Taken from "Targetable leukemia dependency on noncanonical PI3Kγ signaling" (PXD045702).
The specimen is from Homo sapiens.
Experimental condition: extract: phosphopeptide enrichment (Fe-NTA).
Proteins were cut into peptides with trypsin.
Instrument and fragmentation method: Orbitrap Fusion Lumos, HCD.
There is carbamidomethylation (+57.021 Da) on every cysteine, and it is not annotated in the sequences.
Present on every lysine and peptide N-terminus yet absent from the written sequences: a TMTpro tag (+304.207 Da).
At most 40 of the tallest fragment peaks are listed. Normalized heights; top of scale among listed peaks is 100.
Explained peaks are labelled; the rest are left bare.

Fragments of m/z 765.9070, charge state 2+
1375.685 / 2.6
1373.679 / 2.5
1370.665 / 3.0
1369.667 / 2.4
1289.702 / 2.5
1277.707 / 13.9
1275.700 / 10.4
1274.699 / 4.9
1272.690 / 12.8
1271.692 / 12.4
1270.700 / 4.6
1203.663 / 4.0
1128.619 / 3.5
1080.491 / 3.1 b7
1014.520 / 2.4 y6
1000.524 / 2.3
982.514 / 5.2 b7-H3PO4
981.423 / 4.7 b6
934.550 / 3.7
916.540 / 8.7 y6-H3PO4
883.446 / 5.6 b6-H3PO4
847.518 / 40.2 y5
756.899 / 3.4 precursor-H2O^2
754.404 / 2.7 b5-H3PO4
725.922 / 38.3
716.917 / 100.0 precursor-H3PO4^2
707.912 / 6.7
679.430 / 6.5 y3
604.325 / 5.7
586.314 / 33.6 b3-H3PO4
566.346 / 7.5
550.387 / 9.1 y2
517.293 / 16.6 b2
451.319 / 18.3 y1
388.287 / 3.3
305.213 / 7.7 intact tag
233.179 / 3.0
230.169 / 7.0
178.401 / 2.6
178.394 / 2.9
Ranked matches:
1) PDS[+79.9663]PAEVK (confident)
Mods: phosphorylation on S3
Chemical formula: C52[13C]14H110N11[15N]4O23P
Monoisotopic mass: 1529.7988 Da
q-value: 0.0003
From protein: Protein CBFA2T3 (CBFA2T3, O75081)
Organism: Homo sapiens
Precursor neutral mass: 1529.799 Da